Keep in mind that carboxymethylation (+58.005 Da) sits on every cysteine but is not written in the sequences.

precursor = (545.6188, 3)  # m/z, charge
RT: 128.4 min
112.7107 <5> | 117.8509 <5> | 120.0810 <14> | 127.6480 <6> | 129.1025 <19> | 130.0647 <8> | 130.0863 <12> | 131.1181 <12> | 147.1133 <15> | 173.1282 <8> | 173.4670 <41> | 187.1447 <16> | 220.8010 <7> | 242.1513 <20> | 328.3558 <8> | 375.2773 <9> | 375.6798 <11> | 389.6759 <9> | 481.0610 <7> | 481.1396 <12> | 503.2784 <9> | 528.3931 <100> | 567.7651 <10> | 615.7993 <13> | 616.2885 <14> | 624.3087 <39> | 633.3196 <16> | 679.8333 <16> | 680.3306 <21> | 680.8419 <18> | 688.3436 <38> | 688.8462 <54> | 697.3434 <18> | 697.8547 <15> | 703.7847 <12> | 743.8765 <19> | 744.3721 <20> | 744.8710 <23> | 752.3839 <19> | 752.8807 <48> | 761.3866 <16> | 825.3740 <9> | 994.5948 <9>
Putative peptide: IQQLQEILQDLQK and a calcium ion in place of two protons (+37.947 Da), position not fixed by the fragments - 40%
Peak labels:
129.1025 → y(1)-18
130.0863 → y(1)-17
147.1133 → y(1)
242.1513 → b(2)
503.2784 → y(4)
624.3087 → y(10)-18^2
633.3196 → y(10)^2
688.3436 → y(11)-18^2
688.8462 → y(11)-17^2
697.3434 → y(11)^2
752.3839 → y(12)-18^2
752.8807 → y(12)-17^2
761.3866 → y(12)^2

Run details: The sample derives from Homo sapiens. Experimental condition: material: immortalized podocytes, streptavidin pulldown; treatment: BioID bait Cdc42; genotype: wild type. Digestion enzyme: trypsin. The data come from Orbitrap Fusion.